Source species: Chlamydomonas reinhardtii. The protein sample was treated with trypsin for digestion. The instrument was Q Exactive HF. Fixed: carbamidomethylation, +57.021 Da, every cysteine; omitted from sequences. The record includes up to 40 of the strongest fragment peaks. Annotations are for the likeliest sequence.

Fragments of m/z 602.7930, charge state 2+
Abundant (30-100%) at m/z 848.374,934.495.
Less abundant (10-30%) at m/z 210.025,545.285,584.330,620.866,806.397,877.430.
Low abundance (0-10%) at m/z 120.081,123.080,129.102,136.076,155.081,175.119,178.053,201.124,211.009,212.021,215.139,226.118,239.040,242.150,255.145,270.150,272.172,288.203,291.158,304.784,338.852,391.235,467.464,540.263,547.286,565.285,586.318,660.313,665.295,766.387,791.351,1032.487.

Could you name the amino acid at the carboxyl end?
Arginine, i.e. R.

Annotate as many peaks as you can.
y1 (175.119); y2 (272.172); y6 (791.351); y7 (848.374); y9 (1032.487); b6 (545.285); b7 (660.313); y2-NH3 (255.145); b2-H2O (155.081); b3-H2O (226.118); int(AIG) (242.150)

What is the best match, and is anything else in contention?
1. ATAIGMDCIPR (almost certain)

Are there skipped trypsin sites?
Zero missed sites.

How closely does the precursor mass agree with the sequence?
The expected m/z is 602.7943, making the error -2.1 ppm.

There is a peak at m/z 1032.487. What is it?
The ion y9 accounts for m/z 1032.487: the last 9 residues (AIGMDCIPR), charge 1+.